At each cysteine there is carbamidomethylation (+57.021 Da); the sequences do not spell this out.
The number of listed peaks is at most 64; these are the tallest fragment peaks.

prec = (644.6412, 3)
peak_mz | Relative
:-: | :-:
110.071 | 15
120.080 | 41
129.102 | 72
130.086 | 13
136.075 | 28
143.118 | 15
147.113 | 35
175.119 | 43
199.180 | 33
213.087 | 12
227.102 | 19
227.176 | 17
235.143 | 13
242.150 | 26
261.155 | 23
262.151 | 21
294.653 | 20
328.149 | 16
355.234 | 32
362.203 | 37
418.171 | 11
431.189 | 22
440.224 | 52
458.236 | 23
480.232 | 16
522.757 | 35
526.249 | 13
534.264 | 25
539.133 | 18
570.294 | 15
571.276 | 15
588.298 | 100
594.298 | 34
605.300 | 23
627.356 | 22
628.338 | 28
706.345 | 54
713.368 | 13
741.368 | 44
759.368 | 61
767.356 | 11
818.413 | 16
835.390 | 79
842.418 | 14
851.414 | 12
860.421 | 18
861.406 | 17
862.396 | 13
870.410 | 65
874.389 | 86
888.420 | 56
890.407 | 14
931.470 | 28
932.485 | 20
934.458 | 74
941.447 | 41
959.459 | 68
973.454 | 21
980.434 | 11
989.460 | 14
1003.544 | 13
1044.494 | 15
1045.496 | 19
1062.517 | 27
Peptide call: ETARPGFEAVDGNPETNK (0.99)
Calculated mass: 1930.9021 Da
Mass error: -0.2 ppm
Explained intensity: 54%
Taxon: Mus musculus
Neutral mass: 1930.902 Da
Ion assignments: 588.298 (y5), 874.389 (y8), 129.102 (y1-H2O), 959.459 (b9), 870.410 (b8-H2O), 888.420 (b8), 440.224 (b4-H2O), 741.368 (b7-H2O), 941.447 (b9-H2O), 120.080 (immonium F), 362.203 (y3), 147.113 (y1), 522.757 (y10++), 594.298 (b6-H2O), 261.155 (y2), 458.236 (b4), 431.189 (internal PGFE), 973.454 (y9), 294.653 (y5++), 227.102 (internal PE), 1045.496 (y10 13C), 860.421 (a8), 480.232 (b9++), 328.149 (internal PET), 571.276 (y5-NH3), 1044.494 (y10), 130.086 (y1-NH3), 213.087 (b2-H2O), 851.414 (y16++)

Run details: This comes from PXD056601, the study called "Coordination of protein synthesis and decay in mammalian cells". The sample was prepared from Mus musculus. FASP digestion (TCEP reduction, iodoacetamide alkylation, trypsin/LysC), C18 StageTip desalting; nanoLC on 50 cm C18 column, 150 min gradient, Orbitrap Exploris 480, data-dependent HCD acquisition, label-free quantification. Enzymatic digestion was performed using trypsin. Note that the data were acquired on Orbitrap Exploris 480 with HCD fragmentation.